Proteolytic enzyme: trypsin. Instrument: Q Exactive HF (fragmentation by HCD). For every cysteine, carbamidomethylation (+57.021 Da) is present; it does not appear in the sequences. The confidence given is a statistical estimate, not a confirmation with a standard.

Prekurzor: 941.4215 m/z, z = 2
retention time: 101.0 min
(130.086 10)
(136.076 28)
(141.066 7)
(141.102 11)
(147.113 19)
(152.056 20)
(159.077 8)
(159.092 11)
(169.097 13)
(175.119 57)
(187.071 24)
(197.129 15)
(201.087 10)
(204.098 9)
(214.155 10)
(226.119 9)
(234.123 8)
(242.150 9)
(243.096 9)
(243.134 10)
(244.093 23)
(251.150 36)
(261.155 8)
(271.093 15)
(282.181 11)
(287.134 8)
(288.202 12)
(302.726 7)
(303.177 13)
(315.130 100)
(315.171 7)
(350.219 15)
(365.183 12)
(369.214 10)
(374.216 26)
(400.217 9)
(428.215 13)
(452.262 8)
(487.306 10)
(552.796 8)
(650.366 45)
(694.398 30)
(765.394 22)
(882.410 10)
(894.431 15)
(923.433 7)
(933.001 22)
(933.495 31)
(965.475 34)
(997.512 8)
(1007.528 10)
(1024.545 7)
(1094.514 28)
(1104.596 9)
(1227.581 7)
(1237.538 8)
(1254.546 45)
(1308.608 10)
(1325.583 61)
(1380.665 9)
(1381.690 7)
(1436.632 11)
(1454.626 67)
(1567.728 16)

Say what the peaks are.
mz,ion
175.12,y1 +R
303.18,y2 +Q
374.22,y3 +A
487.31,y4 +L
650.37,y5 +Y
765.39,y6 +D
894.43,y7 +E
965.48,y8 +A
1094.51,y9 +E
1254.55,y10 +C
1325.58,y11 +A
1454.63,y12 +E
1567.73,y13 +I
187.07,b2 +AD
315.13,b3 +Q
428.22,b4 +I
1237.54,y10-NH3
1436.63,y12-H2O
159.08,a2
287.13,a3
400.22,a4
201.09,internal-EA
214.16,internal-QI-CO
242.15,internal-QI
243.13,internal-IE
244.09,internal-DQ
136.08,imm. Y

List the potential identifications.
ADQIEACEAEDYLAQR [99%]

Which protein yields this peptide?
Bifunctional glyoxylate cycle protein (icl-1, Q10663, Caenorhabditis elegans), residues 128 to 143.

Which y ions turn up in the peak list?
y1, y2, y3, y4, y5, y6, y7, y8, y9, y10, y11, y12 and y13.